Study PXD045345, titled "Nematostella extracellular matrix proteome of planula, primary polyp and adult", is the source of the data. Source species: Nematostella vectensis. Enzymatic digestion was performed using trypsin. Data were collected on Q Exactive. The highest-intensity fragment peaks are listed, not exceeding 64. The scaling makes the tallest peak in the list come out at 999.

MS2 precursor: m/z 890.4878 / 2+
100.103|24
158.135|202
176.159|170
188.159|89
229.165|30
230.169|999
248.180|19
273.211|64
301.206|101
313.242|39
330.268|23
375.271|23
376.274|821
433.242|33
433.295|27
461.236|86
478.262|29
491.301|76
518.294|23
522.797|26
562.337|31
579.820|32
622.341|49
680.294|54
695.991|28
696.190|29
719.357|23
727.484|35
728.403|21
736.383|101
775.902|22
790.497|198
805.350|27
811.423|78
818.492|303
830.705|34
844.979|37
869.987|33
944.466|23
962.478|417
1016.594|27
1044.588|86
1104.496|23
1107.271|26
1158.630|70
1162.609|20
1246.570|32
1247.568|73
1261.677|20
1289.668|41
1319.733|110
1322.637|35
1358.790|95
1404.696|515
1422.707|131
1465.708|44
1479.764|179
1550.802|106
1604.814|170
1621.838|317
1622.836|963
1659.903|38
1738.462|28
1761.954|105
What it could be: {"[TMT6plex]-AC[Carbamidomethyl]K[TMT6plex]PENMDK[TMT6plex]": "secure"}
Formula: C67[13C]12H133N16[15N]3O22S2; Monoisotopic mass: 1778.9628 Da; Precursor error: -1.0 ppm; Intensity explained: 57%; Backbone bonds with an ion: 7 of 8; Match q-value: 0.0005; Source protein: Kazal-like domain-containing protein (NEMVEDRAFT_v1g113651, A7SCV8); Location: 195-203; Species: Nematostella vectensis; Stretches of unproven order: P4-E5
Annotated peaks:
100.103|24 [unknown]
158.135|202 [unknown]
176.159|170 [unknown]
188.159|89 [unknown]
229.165|30 [unknown]
230.169|999 [intact tag]
248.180|19 [unknown]
273.211|64 [a1]
301.206|101 [b1]
313.242|39 [unknown]
330.268|23 [unknown]
375.271|23 [unknown]
376.274|821 [y1]
433.242|33 [a2]
433.295|27 [unknown]
461.236|86 [b2]
478.262|29 [unknown]
491.301|76 [y2]
518.294|23 [int C[Carbamidomethyl]K[TMT6plex]]
522.797|26 [b5²⁺]
562.337|31 [unknown]
579.820|32 [b6²⁺]
622.341|49 [y3]
680.294|54 [unknown]
695.991|28 [unknown]
696.190|29 [unknown]
719.357|23 [y4-NH3]
727.484|35 [unknown]
728.403|21 [unknown]
736.383|101 [y4]
775.902|22 [unknown]
790.497|198 [a3]
805.350|27 [unknown]
811.423|78 [unknown]
818.492|303 [b3]
830.705|34 [unknown]
844.979|37 [unknown]
869.987|33 [unknown]
944.466|23 [y6-H2O]
962.478|417 [y6]
1016.594|27 [a5]
1044.588|86 [b5]
1104.496|23 [unknown]
1107.271|26 [unknown]
1158.630|70 [b6]
1162.609|20 [unknown]
1246.570|32 [unknown]
1247.568|73 [unknown]
1261.677|20 [a7]
1289.668|41 [b7]
1319.733|110 [y7]
1322.637|35 [unknown]
1358.790|95 [unknown]
1404.696|515 [b8]
1422.707|131 [unknown]
1465.708|44 [unknown]
1479.764|179 [y8]
1550.802|106 [unknown]
1604.814|170 [unknown]
1621.838|317 [unknown]
1622.836|963 [unknown]
1659.903|38 [unknown]
1738.462|28 [unknown]
1761.954|105 [unknown]